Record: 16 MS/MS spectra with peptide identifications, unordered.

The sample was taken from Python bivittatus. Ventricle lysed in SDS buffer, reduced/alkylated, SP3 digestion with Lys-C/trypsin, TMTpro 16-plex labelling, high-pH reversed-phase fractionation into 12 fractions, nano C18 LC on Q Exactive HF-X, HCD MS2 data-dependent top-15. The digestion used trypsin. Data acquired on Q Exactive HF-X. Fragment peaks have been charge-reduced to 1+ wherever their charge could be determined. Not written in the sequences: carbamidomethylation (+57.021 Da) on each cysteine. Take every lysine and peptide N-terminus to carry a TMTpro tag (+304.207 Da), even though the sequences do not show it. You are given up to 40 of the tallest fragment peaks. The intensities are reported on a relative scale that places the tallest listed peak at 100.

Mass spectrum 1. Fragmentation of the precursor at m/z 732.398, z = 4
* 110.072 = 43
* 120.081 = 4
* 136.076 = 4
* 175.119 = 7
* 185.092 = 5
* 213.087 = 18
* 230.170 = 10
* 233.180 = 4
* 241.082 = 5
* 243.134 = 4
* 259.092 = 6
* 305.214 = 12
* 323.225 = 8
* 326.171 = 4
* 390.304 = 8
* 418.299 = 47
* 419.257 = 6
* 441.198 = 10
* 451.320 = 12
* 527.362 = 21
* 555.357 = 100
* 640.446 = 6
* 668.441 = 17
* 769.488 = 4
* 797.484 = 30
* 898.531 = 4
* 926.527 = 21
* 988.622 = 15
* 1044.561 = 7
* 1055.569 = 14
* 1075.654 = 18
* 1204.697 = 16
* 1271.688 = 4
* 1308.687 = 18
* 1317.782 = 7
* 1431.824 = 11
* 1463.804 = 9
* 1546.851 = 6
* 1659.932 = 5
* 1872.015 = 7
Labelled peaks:
y1	175.119
y6	988.622
y7	1075.654
y8	1204.697
y9	1317.782
y10	1431.824
y11	1546.851
y12	1659.932
y14	1872.015
b1	418.299
b2	555.357
b3	668.441
b4	797.484
b5	926.527
b6	1055.569
a1	390.304
a2	527.362
a3	640.446
a4	769.488
a5	898.531
parent++	1463.804
internal SP	185.092
internal PD	213.087
internal EE-H2O	241.082
internal IE	243.134
internal EE	259.092
internal PDL	326.171
internal PDLD	441.198
immonium H	110.072
whole tag	305.214
Proposed peptide: LHIEEEPDLDNLESPVANKR
Chance of being right: 99%
Modifications: only the fixed ones | Chemical formula: C115[13C]14H210N30[15N]4O42 | Theoretical neutral mass: 2925.5693 Da

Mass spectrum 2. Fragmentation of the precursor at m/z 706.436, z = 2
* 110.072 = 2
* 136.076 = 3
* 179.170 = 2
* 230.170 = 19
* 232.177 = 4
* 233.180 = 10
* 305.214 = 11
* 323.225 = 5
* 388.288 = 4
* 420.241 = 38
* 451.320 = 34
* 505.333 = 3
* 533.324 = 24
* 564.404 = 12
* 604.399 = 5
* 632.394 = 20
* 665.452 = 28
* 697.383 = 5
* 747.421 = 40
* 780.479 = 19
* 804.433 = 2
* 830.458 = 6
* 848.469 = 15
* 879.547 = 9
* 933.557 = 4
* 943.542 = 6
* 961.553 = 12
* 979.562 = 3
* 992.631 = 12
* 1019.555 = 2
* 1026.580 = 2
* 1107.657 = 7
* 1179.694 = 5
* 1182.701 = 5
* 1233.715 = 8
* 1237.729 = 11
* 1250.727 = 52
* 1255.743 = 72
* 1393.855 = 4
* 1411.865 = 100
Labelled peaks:
y1	451.320
y2	564.404
y3	665.452
y4	780.479
y5	879.547
y6	992.631
b1	420.241
b2	533.324
b3	632.394
b4	747.421
b5	848.469
b6	961.553
b5-H2O	830.458
b6-H2O	943.542
a2	505.333
a3	604.399
a6	933.557
parent	1411.865
whole tag	305.214
Proposed peptide: DLVDTLK
Chance of being right: 99%
Modifications: only the fixed ones | Chemical formula: C51[13C]14H112N10[15N]4O19 | Theoretical neutral mass: 1410.8579 Da

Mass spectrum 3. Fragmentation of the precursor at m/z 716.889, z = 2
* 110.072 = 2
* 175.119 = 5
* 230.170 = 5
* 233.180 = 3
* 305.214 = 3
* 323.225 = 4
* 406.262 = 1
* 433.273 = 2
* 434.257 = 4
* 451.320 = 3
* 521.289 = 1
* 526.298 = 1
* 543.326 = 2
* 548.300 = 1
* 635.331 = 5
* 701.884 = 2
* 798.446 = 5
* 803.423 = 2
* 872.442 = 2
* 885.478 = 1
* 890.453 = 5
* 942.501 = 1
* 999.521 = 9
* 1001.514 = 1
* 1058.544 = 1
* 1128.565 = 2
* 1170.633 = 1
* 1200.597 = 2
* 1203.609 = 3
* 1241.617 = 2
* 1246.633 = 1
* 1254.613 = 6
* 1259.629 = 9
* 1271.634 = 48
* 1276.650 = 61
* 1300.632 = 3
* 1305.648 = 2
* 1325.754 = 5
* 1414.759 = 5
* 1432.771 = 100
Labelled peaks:
y1	175.119
y5	543.326
y8	798.446
y9	885.478
y10	942.501
y11	999.521
b1	434.257
b3	548.300
b4	635.331
b6	803.423
b7	890.453
b9	1058.544
y5-NH3	526.298
b7-H2O	872.442
a1	406.262
parent	1432.771
whole tag	305.214
Proposed peptide: EGGSPASPALSR
Chance of being right: 90%
Modifications: only the fixed ones | Chemical formula: C54[13C]7H102N16[15N]2O21 | Theoretical neutral mass: 1431.7642 Da

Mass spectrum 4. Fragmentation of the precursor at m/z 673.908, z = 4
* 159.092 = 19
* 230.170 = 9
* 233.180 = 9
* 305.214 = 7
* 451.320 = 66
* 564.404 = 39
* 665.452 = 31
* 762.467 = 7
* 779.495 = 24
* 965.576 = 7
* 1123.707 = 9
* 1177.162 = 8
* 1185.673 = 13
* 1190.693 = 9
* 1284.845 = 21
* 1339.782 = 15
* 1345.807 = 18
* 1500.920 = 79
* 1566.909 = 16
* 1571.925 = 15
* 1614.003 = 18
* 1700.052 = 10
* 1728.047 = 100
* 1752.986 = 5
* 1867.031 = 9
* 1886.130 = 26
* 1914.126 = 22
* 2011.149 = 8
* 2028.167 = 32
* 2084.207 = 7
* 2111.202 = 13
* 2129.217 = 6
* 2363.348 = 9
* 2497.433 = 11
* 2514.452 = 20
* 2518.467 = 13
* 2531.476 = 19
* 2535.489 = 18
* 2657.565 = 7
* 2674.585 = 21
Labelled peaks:
y1	451.320
y2	564.404
y3	665.452
y4	779.495
y5	965.576
b3	1284.845
b5	1500.920
b6	1614.003
b7	1728.047
b8	1914.126
b9	2028.167
b10	2129.217
y4-NH3	762.467
b9-NH3	2011.149
b10-H2O	2111.202
a7	1700.052
a8	1886.130
immonium W	159.092
whole tag	305.214
Proposed peptide: KKDTDINWNTLK
Chance of being right: 99%
Modifications: only the fixed ones | Chemical formula: C97[13C]28H206N22[15N]8O33 | Theoretical neutral mass: 2691.6066 Da

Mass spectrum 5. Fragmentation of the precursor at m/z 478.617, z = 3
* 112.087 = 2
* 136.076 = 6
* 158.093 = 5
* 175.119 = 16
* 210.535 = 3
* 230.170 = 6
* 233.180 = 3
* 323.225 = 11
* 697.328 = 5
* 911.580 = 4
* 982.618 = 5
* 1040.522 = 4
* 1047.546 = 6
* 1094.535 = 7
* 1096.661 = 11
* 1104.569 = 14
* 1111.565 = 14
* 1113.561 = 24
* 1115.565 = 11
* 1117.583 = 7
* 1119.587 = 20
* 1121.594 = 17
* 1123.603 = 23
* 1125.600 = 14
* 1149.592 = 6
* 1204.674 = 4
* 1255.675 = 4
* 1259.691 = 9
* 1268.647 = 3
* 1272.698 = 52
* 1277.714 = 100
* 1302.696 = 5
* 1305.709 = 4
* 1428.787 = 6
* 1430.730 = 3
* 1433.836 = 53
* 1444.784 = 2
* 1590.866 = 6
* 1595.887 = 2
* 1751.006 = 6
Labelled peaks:
y1	175.119
y6	697.328
b3	911.580
b4	982.618
b5	1096.661
y1-NH3	158.093
parent	1433.836
immonium R-NH3	112.087
immonium Y	136.076
Proposed peptide: KSSANYR
Chance of being right: 90%
Modifications: only the fixed ones | Chemical formula: C50[13C]14H106N14[15N]4O18 | Theoretical neutral mass: 1432.8284 Da

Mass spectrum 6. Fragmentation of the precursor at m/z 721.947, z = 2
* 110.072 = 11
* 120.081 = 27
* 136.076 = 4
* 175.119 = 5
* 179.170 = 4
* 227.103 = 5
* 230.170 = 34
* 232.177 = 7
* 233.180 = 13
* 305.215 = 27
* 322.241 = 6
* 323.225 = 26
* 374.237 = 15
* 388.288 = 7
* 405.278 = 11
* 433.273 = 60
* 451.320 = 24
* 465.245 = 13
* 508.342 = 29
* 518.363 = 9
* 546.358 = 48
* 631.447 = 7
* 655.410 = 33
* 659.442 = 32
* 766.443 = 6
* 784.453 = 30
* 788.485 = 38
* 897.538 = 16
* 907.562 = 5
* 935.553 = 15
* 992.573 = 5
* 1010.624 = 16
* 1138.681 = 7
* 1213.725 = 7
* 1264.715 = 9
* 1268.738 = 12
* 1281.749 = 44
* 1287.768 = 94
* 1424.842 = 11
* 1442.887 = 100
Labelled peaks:
y1	451.320
y2	508.342
y3	655.410
y4	784.453
y5	897.538
y6	1010.624
b1	433.273
b2	546.358
b3	659.442
b4	788.485
b5	935.553
b6	992.573
y4-H2O	766.443
a1	405.278
a2	518.363
a3	631.447
a5	907.562
parent	1442.887
immonium F	120.081
whole tag	305.215
Proposed peptide: QLIEFGK
Chance of being right: 99%
Modifications: only the fixed ones | Chemical formula: C55[13C]14H113N11[15N]4O17 | Theoretical neutral mass: 1441.8790 Da

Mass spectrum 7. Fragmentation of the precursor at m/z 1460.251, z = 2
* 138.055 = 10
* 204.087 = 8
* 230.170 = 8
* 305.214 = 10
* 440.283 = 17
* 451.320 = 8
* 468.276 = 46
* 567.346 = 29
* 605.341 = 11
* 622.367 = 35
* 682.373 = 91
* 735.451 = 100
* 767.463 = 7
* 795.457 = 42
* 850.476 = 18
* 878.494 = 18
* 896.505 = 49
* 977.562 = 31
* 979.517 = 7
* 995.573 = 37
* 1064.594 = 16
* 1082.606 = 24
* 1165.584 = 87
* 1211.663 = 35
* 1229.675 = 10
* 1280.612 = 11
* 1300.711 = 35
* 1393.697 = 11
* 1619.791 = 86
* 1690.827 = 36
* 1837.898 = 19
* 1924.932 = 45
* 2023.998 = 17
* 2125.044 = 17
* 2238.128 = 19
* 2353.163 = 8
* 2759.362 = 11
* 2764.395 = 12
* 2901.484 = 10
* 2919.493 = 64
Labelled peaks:
y6	622.367
y7	735.451
y8	850.476
y9	979.517
y11	1165.584
y12	1280.612
y13	1393.697
y15	1619.791
y16	1690.827
y17	1837.898
y18	1924.932
y19	2023.998
y20	2125.044
y21	2238.128
y22	2353.163
b1	468.276
b2	567.346
b3	682.373
b4	795.457
b5	896.505
b6	995.573
b7	1082.606
b8	1229.675
b9	1300.711
y6-NH3	605.341
b5-H2O	878.494
b6-H2O	977.562
b7-H2O	1064.594
b8-H2O	1211.663
a1	440.283
a4	767.463
parent	2919.493
whole tag	305.214
Proposed peptide: YVDLTVSFAPEIDGEEDLPGPPVR
Chance of being right: 99%
Modifications: only the fixed ones | Chemical formula: C126[13C]7H204N28[15N]2O43 | Theoretical neutral mass: 2918.4874 Da

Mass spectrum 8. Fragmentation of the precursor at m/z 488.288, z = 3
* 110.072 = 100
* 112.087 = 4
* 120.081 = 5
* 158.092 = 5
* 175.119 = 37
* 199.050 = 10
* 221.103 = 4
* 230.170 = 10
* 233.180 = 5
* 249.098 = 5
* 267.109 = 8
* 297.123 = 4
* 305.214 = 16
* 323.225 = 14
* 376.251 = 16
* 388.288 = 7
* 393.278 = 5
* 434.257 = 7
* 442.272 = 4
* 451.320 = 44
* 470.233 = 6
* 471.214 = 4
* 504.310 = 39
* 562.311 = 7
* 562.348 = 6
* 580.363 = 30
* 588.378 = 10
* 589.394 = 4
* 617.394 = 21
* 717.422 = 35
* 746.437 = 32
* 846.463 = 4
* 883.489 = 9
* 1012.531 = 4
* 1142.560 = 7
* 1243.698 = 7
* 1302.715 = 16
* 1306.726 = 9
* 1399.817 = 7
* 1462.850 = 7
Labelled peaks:
y1	451.320
y2	580.363
y3	717.422
y4	846.463
b1	376.251
b2	504.310
b3	617.394
b4	746.437
b5	883.489
b6	1012.531
y2-H2O	562.348
a3	589.394
parent	1462.850
internal EH-H2O	249.098
internal EH	267.109
immonium H	110.072
whole tag	305.214
Proposed peptide: AQLEHEK
Chance of being right: 99%
Modifications: only the fixed ones | Chemical formula: C52[13C]14H109N13[15N]4O19 | Theoretical neutral mass: 1461.8437 Da

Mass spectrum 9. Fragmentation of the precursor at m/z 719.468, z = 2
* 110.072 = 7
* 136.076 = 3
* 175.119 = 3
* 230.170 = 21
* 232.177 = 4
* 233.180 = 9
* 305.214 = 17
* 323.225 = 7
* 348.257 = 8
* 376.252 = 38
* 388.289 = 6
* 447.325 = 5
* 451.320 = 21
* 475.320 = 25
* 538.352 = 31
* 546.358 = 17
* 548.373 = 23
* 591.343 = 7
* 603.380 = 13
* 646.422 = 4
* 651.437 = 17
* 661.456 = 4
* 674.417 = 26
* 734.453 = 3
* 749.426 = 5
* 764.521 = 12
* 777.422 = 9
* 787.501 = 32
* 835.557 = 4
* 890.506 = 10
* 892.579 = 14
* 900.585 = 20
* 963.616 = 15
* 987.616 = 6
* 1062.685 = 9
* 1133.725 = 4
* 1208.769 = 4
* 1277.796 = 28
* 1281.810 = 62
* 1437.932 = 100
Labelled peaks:
y1	451.320
y2	538.352
y3	651.437
y4	764.521
y5	835.557
y6	892.579
y7	963.616
y8	1062.685
b1	376.252
b2	475.320
b3	546.358
b4	603.380
b5	674.417
b6	787.501
b7	900.585
b8	987.616
a1	348.257
a2	447.325
a5	646.422
parent	1437.932
whole tag	305.214
Proposed peptide: AVAGALISK
Chance of being right: 99%
Modifications: only the fixed ones | Chemical formula: C53[13C]14H118N12[15N]4O17 | Theoretical neutral mass: 1436.9212 Da

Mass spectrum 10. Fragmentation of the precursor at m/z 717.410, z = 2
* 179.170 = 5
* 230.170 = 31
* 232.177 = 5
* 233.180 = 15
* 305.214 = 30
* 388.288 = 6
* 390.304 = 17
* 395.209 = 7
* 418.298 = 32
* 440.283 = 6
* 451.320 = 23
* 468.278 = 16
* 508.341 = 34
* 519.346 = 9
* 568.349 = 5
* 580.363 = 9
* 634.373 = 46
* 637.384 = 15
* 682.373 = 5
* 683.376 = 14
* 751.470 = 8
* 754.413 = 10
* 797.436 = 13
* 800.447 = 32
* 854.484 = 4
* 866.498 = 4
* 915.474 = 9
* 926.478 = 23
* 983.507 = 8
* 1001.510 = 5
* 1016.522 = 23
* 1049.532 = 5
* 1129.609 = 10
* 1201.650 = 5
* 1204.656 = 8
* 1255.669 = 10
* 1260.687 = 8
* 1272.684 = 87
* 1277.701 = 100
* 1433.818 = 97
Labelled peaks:
y1	451.320
y2	508.341
y3	637.384
y4	800.447
y5	915.474
y6	1016.522
b1	418.298
b2	519.346
b3	634.373
b4	797.436
b5	926.478
b6	983.507
a1	390.304
parent	1433.818
whole tag	305.214
Proposed peptide: LTDYEGK
Chance of being right: 99%
Modifications: only the fixed ones | Chemical formula: C52[13C]14H106N10[15N]4O20 | Theoretical neutral mass: 1432.8059 Da

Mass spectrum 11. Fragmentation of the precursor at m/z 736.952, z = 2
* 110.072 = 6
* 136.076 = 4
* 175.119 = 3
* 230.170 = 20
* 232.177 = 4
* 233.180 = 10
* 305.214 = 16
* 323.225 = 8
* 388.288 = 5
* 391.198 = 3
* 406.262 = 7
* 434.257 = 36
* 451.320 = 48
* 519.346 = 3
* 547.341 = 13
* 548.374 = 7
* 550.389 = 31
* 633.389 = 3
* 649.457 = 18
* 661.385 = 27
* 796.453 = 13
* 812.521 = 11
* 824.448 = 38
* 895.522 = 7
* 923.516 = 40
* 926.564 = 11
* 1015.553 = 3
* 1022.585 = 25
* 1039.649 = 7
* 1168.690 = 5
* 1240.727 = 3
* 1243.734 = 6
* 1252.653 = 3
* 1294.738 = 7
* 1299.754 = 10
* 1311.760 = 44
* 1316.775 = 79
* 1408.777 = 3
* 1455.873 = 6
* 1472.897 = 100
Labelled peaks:
y1	451.320
y2	550.389
y3	649.457
y4	812.521
y5	926.564
y6	1039.649
b1	434.257
b2	547.341
b3	661.385
b4	824.448
b5	923.516
b6	1022.585
a1	406.262
a2	519.346
a3	633.389
a4	796.453
a5	895.522
parent	1472.897
internal LNY	391.198
immonium Y	136.076
whole tag	305.214
Proposed peptide: ELNYVVK
Chance of being right: 99%
Modifications: only the fixed ones | Chemical formula: C56[13C]14H115N11[15N]4O18 | Theoretical neutral mass: 1471.8896 Da

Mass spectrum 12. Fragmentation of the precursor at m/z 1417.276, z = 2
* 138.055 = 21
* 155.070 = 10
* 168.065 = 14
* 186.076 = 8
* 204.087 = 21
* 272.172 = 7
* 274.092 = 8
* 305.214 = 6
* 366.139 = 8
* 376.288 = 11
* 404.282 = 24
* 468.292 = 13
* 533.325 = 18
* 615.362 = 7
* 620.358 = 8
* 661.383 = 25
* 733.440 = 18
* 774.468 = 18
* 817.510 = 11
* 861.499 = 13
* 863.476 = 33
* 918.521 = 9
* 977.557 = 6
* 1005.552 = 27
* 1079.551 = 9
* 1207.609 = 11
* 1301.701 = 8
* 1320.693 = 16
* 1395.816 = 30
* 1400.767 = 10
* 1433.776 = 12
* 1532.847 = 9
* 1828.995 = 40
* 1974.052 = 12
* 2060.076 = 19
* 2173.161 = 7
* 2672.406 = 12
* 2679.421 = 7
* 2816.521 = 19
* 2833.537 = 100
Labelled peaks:
y2	272.172
y4	468.292
y5	615.362
y7	863.476
y9	1079.551
y10	1207.609
y11	1320.693
y12	1433.776
y13	1532.847
y16	1828.995
y19	2060.076
y20	2173.161
b1	404.282
b2	533.325
b3	661.383
b4	774.468
b5	861.499
b6	918.521
b7	1005.552
b10	1301.701
b11	1400.767
a1	376.288
a7	977.557
parent	2833.537
whole tag	305.214
Proposed peptide: VEQLSGSPAQVLLQTDTFFPVPR
Chance of being right: 99%
Modifications: only the fixed ones | Chemical formula: C123[13C]7H206N30[15N]2O38 | Theoretical neutral mass: 2832.5346 Da

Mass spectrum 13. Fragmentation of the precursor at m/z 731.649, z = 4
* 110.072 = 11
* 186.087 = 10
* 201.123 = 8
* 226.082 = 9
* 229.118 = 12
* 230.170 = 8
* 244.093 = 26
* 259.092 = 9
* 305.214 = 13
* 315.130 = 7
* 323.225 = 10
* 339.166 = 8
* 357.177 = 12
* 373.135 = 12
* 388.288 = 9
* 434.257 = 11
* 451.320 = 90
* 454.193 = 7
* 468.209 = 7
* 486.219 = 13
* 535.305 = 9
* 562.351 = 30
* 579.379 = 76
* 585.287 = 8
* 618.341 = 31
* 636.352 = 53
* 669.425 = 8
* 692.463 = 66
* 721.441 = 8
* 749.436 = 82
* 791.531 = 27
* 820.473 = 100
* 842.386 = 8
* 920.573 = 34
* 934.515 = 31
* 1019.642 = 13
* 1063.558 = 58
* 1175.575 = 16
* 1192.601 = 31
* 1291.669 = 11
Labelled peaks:
y1	451.320
y2	579.379
y3	692.463
y4	791.531
y5	920.573
y6	1019.642
b1	434.257
b2	535.305
b3	636.352
b4	749.436
b5	820.473
b6	934.515
b7	1063.558
b8	1192.601
b9	1291.669
y2-NH3	562.351
b3-H2O	618.341
b8-NH3	1175.575
a4	721.441
internal AN	186.087
internal EV-CO	201.123
internal NE-H2O	226.082
internal EV	229.118
internal NE	244.093
internal EE	259.092
internal ANE	315.130
internal EQV-H2O	339.166
internal EQV	357.177
internal NEE	373.135
internal DLEQ	486.219
whole tag	305.214
Proposed peptide: ETTLANEEVGADLEQVEVLQK
Chance of being right: 99%
Modifications: only the fixed ones | Chemical formula: C114[13C]14H213N27[15N]4O45 | Theoretical neutral mass: 2922.5683 Da

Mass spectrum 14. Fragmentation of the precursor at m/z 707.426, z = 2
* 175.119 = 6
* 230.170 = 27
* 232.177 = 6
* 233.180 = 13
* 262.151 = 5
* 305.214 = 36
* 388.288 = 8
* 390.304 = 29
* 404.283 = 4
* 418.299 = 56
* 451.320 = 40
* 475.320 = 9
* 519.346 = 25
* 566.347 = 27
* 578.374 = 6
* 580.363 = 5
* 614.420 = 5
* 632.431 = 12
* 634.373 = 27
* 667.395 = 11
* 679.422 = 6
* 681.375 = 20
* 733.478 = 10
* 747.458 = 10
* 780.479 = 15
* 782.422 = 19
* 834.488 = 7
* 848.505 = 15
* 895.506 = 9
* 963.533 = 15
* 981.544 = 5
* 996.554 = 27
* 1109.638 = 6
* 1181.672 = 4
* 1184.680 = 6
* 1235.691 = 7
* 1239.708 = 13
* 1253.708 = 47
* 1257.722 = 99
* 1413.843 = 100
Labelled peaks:
y1	451.320
y2	580.363
y3	667.395
y4	780.479
y5	895.506
y6	996.554
b1	418.299
b2	519.346
b3	634.373
b4	747.458
b5	834.488
b6	963.533
a1	390.304
parent	1413.843
whole tag	305.214
Proposed peptide: ITDLSEK
Chance of being right: 99%
Modifications: only the fixed ones | Chemical formula: C50[13C]14H110N10[15N]4O20 | Theoretical neutral mass: 1412.8372 Da

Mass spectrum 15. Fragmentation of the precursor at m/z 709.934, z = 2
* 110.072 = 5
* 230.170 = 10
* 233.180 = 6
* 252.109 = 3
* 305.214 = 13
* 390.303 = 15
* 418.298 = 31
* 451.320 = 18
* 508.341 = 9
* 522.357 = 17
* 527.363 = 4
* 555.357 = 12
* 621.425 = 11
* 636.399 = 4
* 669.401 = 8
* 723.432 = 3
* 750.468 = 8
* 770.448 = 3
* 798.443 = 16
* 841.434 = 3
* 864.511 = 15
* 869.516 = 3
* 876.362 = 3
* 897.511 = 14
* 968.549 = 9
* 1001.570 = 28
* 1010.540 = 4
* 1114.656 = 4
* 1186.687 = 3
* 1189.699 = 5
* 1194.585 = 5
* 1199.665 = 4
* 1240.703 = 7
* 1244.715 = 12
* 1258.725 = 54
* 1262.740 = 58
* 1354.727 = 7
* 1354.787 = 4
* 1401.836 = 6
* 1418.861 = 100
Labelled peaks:
y1	451.320
y2	522.357
y3	621.425
y4	750.468
y5	864.511
y6	1001.570
b1	418.298
b2	555.357
b3	669.401
b4	798.443
b5	897.511
b6	968.549
a1	390.303
a2	527.363
a4	770.448
a5	869.516
parent	1418.861
immonium H	110.072
whole tag	305.214
Proposed peptide: IHNEVAK
Chance of being right: 99%
Modifications: only the fixed ones | Chemical formula: C51[13C]14H109N13[15N]4O17 | Theoretical neutral mass: 1417.8538 Da

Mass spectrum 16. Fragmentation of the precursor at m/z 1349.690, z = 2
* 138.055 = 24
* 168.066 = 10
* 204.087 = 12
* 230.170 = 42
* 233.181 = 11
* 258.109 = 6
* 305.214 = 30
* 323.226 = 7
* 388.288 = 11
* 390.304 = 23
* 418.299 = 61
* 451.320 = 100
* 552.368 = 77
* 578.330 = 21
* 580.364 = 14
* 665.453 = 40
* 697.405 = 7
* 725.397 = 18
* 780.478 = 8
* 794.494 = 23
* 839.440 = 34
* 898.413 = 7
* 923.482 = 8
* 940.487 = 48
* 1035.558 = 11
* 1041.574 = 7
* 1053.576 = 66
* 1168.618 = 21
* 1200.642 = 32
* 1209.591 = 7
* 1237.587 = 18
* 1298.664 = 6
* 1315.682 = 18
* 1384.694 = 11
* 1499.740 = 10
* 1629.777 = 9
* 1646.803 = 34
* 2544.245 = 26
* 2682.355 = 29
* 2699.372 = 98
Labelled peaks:
y1	451.320
y2	552.368
y3	665.453
y4	794.494
y7	1168.618
y9	1384.694
b1	418.299
b2	578.330
b3	725.397
b4	839.440
b5	940.487
b6	1053.576
b7	1200.642
b6-H2O	1035.558
a1	390.304
a3	697.405
internal QE	258.109
whole tag	305.214
Proposed peptide: LCFNTLFNSEDMQEITK
Chance of being right: 99%
Modifications: only the fixed ones | Chemical formula: C106[13C]14H190N24[15N]4O37S2 | Theoretical neutral mass: 2697.3639 Da